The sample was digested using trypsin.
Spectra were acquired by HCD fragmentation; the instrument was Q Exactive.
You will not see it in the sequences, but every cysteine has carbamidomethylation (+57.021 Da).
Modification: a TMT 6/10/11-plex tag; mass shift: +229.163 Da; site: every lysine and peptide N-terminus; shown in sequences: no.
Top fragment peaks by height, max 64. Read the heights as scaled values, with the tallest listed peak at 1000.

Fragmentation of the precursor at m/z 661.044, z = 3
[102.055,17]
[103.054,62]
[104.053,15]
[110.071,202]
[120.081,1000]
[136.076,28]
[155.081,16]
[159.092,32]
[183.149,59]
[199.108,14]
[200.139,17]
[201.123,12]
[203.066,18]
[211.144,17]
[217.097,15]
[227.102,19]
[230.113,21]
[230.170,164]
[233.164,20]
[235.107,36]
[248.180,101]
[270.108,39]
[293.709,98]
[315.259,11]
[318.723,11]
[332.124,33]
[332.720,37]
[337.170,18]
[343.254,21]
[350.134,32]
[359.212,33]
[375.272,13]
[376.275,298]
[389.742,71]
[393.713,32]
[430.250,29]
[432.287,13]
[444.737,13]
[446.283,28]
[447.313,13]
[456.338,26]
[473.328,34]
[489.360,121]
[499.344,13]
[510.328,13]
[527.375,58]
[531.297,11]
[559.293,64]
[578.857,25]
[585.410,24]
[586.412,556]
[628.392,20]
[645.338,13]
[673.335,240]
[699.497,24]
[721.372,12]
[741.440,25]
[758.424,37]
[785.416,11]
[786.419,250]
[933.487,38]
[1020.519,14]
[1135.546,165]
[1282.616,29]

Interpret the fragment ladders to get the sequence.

A precursor at m/z 661.044 with charge 3+ means a neutral mass of 1980.110 Da.

y series (read from the C-terminus; start 19.018, water plus a proton):
y1 376.275: +357.257 = K(+229.16)
y2 489.360: +113.085 = L/I
y3 586.412: +97.052 = P
y4 699.497: +113.085 = L/I
Difference between MH+ and the last y ion: 1281.62 = a stretch that the mass alone does not identify

b ladder from the N-terminus, baseline proton = 1.007:
b1 359.212: +358.205 = E with the terminal +229.16
b2 430.250: +71.038 = A
b3 559.293: +129.043 = E
b4 673.335: +114.042 = N
b5 786.419: +113.084 = L/I
b6 933.487: +147.068 = F
b7 1020.519: +87.032 = S
b8 1135.546: +115.027 = D
b9 1282.616: +147.070 = F

The spectrum is assigned to EAENLFSDFIPLK, calculated mass 1980.097 Da. The mass differences alone cannot distinguish L from I.

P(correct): 0.90
Ions assigned: 102.055 [imm. E] | 120.081 [imm. F] | 183.149 [int IP-CO] | 203.066 [int SD] | 211.144 [int IP] | 217.097 [int FS-H2O] | 230.170 [cleaved tag] | 235.107 [int FS] | 293.709 [y3++] | 332.124 [int FSD-H2O] | 350.134 [int FSD] | 359.212 [b1] | 376.275 [y1] | 430.250 [b2] | 489.360 [y2] | 531.297 [a3] | 559.293 [b3] | 586.412 [y3] | 645.338 [a4] | 673.335 [b4] | 699.497 [y4] | 758.424 [a5] | 786.419 [b5] | 933.487 [b6] | 1020.519 [b7] | 1135.546 [b8] | 1282.616 [b9]